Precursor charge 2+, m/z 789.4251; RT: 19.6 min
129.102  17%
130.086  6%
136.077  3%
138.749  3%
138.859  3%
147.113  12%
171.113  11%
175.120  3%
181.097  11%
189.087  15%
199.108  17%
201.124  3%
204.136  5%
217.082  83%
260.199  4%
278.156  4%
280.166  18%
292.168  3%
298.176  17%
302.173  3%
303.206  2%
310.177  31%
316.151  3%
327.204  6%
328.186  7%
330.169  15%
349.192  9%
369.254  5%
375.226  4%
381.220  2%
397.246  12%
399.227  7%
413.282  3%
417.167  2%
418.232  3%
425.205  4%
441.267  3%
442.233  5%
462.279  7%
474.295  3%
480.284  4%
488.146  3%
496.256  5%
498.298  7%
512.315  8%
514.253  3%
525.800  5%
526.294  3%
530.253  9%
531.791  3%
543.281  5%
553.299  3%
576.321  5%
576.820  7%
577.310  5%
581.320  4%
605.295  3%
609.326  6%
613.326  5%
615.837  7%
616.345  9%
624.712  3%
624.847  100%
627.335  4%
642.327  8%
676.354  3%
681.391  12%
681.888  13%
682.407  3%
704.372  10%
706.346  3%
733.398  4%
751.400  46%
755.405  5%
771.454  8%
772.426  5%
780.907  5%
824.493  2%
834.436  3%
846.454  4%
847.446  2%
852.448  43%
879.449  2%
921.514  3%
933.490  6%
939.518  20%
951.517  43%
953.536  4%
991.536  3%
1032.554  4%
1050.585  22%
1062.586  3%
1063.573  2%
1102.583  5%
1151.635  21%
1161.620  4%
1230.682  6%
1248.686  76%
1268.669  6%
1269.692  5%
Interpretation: SEIPTVVTPTKDYK
Match confidence: 99%
Could also be: none found
Matched intensity: 73% | Taxon: Methanococcus maripaludis
Peak identities: y1-H2O+ at 129.10, y1-NH3+ at 130.09, imm. Y at 136.08, y1+ at 147.11, int. PT-CO at 171.11, int. PT-H2O at 181.10, a2+ at 189.09, int. PT at 199.11, int. TV at 201.12, b2+ at 217.08, int. PTV-H2O at 280.17, y2-H2O+ at 292.17, int. PTV at 298.18, a3+ at 302.17, y2+ at 310.18, int. PTK at 327.20, b3+ at 330.17, int. PTVV at 397.25, int. VTPT at 399.23, y3+ at 425.21, int. PTKD at 442.23, y9++ at 525.80, y4+ at 553.30, y10++ at 576.32, y10++ M+1 at 576.82, int. PTKDY at 605.30, b6-H2O+ at 609.33, y11-H2O++ at 615.84, y11++ at 624.85, b6+ at 627.34, y12++ at 681.39, y12++ M+1 at 681.89, y6+ at 751.40, precursor-NH3++ at 780.91, y7-H2O+ at 834.44, y7+ at 852.45, y8+ at 951.52, y9+ at 1050.59, y10+ at 1151.64, y11-H2O+ at 1230.68, y11+ at 1248.69, b12+ at 1268.67

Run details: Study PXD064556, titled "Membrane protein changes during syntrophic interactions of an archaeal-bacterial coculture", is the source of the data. The study covers Nitratidesulfovibrio vulgaris str. Hildenborough and Methanococcus maripaludis S2. Conditions of this sample: treatment: monoculture; material: whole cells; medium: CCMA medium, anaerobic, 37 °C; time: stationary phase. The sample was digested using trypsin. How were the spectra acquired? On Orbitrap Exploris 480, using HCD.